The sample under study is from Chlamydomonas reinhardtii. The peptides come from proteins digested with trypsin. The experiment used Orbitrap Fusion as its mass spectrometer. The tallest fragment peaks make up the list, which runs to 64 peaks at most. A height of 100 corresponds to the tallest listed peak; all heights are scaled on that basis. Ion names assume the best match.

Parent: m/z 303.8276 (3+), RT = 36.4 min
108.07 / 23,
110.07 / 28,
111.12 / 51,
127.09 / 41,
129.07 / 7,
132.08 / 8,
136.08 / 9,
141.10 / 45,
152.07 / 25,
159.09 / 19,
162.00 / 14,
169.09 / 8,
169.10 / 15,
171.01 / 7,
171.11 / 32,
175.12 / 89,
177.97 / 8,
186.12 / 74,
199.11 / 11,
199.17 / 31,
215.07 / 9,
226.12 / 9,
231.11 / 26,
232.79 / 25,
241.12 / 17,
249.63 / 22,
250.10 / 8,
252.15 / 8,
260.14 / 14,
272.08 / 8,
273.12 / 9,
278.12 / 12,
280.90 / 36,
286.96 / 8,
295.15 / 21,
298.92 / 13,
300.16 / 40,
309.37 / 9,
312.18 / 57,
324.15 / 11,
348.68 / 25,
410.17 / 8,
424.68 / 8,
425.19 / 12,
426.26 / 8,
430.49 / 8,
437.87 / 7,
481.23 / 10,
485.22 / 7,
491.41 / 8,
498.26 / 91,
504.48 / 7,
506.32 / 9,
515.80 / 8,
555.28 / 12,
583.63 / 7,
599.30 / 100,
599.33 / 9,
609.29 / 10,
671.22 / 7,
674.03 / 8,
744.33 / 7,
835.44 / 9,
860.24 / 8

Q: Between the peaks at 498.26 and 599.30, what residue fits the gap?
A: The observed gap, 101.04, agrees with the residue mass of threonine (T), 101.05.

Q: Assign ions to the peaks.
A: y1 +R at 175.12, y2 +H at 312.18, y3 +W at 498.26, y3^2 at 249.63, y4 +T at 599.30, y4^2 at 300.16, y5^2 +P at 348.68, y5^3 at 232.79, y2-17 at 295.15, y3-17 at 481.23, y3-17^2 at 241.12, a2 at 186.12, int PT-28 at 171.11, int PT at 199.11, int WH at 324.15, int TWH at 425.19, immonium H at 110.07, immonium W at 159.09

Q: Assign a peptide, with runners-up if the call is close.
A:
* NVPTWHR [very strong]